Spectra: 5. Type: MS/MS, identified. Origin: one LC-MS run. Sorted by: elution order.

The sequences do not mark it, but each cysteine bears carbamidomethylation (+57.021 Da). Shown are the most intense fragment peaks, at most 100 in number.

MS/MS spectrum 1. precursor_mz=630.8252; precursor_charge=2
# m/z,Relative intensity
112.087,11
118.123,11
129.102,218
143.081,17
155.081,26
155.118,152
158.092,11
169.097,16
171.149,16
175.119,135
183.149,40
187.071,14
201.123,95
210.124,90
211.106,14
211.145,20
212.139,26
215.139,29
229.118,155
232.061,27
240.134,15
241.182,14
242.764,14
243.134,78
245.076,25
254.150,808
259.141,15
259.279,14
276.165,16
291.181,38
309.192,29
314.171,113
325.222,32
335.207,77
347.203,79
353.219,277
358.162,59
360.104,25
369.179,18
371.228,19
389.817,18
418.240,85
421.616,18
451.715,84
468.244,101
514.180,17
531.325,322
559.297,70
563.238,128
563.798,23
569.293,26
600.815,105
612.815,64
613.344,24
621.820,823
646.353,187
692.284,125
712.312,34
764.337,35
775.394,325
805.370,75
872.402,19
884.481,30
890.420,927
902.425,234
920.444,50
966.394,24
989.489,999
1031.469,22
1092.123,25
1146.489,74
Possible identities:
- (ac)-TKVDEDLAATR (very strong, 99%)
Labelled peaks: immonium R-NH3 = 112.09 | AA internal = 143.08 | y1-NH3 = 158.09 | y1 = 175.12 | DL-CO internal = 201.12 | DL internal = 229.12 | DE internal = 245.08 | b2-H2O = 254.15 | y2-NH3 = 259.14 | y2 = 276.17 | y3 = 347.20 | b3-H2O = 353.22 | EDL internal = 358.16 | DED internal = 360.10 | b3 = 371.23 | y4 = 418.24 | b4-H2O = 468.24 | y5 = 531.33 | y10++ = 559.30 | parent-H2O++ = 621.82 | y6 = 646.35 | b6-H2O = 712.31 | y7 = 775.39 | y8-H2O = 872.40 | y8 = 890.42 | y9 = 989.49

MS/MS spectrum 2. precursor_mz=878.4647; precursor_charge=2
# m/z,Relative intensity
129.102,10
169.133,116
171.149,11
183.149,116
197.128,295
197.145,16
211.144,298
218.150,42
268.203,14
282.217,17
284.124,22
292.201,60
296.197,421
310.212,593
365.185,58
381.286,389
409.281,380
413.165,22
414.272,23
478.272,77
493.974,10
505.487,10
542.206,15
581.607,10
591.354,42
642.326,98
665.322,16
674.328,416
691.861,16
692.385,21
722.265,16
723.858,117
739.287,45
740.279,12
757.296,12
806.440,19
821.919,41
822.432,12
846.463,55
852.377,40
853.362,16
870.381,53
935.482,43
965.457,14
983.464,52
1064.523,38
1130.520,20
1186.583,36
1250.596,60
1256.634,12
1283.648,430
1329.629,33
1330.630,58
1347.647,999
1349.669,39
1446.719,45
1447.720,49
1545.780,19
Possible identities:
- LPVVPGEEENTILM(ox)AK (very strong, 99%)
Labelled peaks: y1-H2O = 129.10 | PV-CO internal = 169.13 | a2 = 183.15 | PV internal = 197.13 | b2 = 211.14 | y2 = 218.15 | a3 = 282.22 | PGE internal = 284.12 | b3-H2O = 292.20 | PVV internal = 296.20 | b3 = 310.21 | y3 = 365.19 | a4 = 381.29 | b4 = 409.28 | PGEE internal = 413.17 | y4-CH4SO = 414.27 | y4 = 478.27 | PGEEE internal = 542.21 | y5 = 591.35 | y12-CH4SO++ = 642.33 | y12-H2O++ = 665.32 | y12++ = 674.33 | y13-CH4SO++ = 691.86 | y13++ = 723.86 | y7 = 806.44 | y15++ = 821.92 | parent-CH4SO++ = 846.46 | y8 = 935.48 | b10 = 1064.52 | y11 = 1250.60 | y12-CH4SO = 1283.65 | y12-H2O = 1329.63 | y12-NH3 = 1330.63 | y12 = 1347.65 | y13 = 1446.72 | y13 13C = 1447.72 | y14 = 1545.78

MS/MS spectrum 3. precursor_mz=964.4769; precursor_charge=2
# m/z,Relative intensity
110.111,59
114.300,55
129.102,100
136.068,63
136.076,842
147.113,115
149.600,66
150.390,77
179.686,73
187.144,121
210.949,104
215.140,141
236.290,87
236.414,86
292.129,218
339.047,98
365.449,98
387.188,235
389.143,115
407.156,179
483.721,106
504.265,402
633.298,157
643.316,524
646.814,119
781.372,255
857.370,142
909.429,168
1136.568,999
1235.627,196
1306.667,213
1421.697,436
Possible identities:
- LTYQDAVNLQNYVEEK with an M+1 precursor (strong, 90%)
Labelled peaks: y1-H2O = 129.10 | immonium Y = 136.08 | y1 = 147.11 | a2 = 187.14 | b2 = 215.14 | YQ internal = 292.13 | y3-H2O = 387.19 | YQD internal = 407.16 | y4 = 504.27 | y6 = 781.37 | y7 = 909.43 | y9 = 1136.57 | y10 = 1235.63 | y11 = 1306.67 | y12 = 1421.70

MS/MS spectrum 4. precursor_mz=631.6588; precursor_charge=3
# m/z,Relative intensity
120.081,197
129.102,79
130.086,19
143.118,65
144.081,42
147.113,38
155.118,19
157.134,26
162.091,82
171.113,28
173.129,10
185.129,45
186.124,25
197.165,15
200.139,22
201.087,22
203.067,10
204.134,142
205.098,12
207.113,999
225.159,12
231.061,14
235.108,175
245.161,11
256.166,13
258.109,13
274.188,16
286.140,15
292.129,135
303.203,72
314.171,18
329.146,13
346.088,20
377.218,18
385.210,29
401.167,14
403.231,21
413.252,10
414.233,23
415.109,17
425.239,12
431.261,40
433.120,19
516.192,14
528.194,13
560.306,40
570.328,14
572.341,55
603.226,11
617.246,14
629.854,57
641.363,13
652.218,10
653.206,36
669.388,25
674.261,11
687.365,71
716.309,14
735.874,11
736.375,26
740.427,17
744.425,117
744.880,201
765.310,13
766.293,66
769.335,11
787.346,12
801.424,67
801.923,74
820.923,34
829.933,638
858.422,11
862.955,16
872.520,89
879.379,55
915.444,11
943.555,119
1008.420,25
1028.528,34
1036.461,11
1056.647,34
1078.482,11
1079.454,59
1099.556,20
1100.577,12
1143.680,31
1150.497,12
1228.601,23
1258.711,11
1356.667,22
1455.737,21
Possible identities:
- SFGLDDDSLAKLAEQVGK (very strong, 99%)
Labelled peaks: immonium F = 120.08 | y1-H2O = 129.10 | y1-NH3 = 130.09 | GL-CO internal = 143.12 | y1 = 147.11 | LA-CO internal = 157.13 | GL internal = 171.11 | LA internal = 185.13 | y2-H2O = 186.12 | AK internal = 200.14 | AE internal = 201.09 | DS internal = 203.07 | y2 = 204.13 | FG internal = 205.10 | a2 = 207.11 | DD internal = 231.06 | b2 = 235.11 | EQ internal = 258.11 | GLD internal = 286.14 | b3 = 292.13 | y3 = 303.20 | LAE internal = 314.17 | AEQ internal = 329.15 | DDD internal = 346.09 | GLDD internal = 401.17 | y4-H2O = 413.25 | y4-NH3 = 414.23 | y4 = 431.26 | DDDS internal = 433.12 | y5 = 560.31 | y11++ = 572.34 | y12++ = 629.85 | y13++ = 687.37 | y14-H2O++ = 735.87 | y14-NH3++ = 736.38 | y7 = 744.43 | y14++ = 744.88 | y15++ = 801.42 | y15++ 13C = 801.92 | y16-H2O++ = 820.92 | y16++ = 829.93 | y8 = 872.52 | y9 = 943.56 | y10 = 1056.65 | y11 = 1143.68 | y12 = 1258.71

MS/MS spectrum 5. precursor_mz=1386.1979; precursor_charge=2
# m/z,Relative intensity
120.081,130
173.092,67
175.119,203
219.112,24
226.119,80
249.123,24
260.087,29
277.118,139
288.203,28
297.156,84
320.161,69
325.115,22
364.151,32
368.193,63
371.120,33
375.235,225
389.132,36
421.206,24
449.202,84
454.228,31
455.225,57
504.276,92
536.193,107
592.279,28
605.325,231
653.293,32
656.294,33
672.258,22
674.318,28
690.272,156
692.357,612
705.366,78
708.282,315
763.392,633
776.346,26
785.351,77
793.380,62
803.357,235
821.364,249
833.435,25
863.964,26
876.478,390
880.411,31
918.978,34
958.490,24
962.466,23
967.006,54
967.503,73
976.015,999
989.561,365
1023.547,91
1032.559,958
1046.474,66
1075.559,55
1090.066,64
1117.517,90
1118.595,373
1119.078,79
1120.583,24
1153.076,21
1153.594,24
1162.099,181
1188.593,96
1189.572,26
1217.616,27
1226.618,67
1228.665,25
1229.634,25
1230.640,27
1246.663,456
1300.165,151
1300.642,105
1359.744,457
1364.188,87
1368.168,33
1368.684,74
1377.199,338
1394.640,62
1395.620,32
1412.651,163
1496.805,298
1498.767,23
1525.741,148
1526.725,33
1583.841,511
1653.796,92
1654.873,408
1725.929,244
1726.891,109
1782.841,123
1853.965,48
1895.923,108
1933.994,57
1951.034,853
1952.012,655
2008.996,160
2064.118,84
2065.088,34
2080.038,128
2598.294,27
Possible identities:
- TAFESGDLPQAASHLQELLASTESIR (very strong, 99%)
Labelled peaks: immonium F = 120.08 | b2 = 173.09 | y1 = 175.12 | AF internal = 219.11 | PQ internal = 226.12 | FE-CO internal = 249.12 | SGD internal = 260.09 | FE internal = 277.12 | y2 = 288.20 | PQA internal = 297.16 | b3 = 320.16 | FES internal = 364.15 | PQAA internal = 368.19 | y3 = 375.24 | ESGD internal = 389.13 | a4 = 421.21 | b4 = 449.20 | DLPQ internal = 454.23 | PQAAS internal = 455.23 | y4 = 504.28 | y5 = 605.33 | b7-H2O = 690.27 | y6 = 692.36 | b7 = 708.28 | y7 = 763.39 | b8-H2O = 803.36 | b8 = 821.36 | y8 = 876.48 | y17-NH3++ = 918.98 | y18-H2O++ = 967.01 | y18-NH3++ = 967.50 | y18++ = 976.02 | y9 = 989.56 | y19-H2O++ = 1023.55 | y19++ = 1032.56 | b10 = 1046.47 | y20++ = 1090.07 | b11 = 1117.52 | y10 = 1118.60 | y22-NH3++ = 1153.59 | y22++ = 1162.10 | y23-H2O++ = 1217.62 | y23++ = 1226.62 | y11-H2O = 1228.67 | y11-NH3 = 1229.63 | y11-NH3 13C = 1230.64 | y11 = 1246.66 | y24++ = 1300.17 | y12 = 1359.74 | parent-H2O++ = 1377.20 | b14-H2O = 1394.64 | b14-NH3 = 1395.62 | b14 = 1412.65 | y13 = 1496.81 | b15 = 1525.74 | y14 = 1583.84 | b16 = 1653.80 | y15 = 1654.87 | y16 = 1725.93 | b17 = 1782.84 | y17 = 1853.97 | b18 = 1895.92 | y18-NH3 = 1933.99 | y18 = 1951.03 | b19 = 2009.00 | y19 = 2064.12 | b20 = 2080.04

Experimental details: In terms of species, the sample is from Homo sapiens. Digestion: trypsin. The fragments were produced by HCD.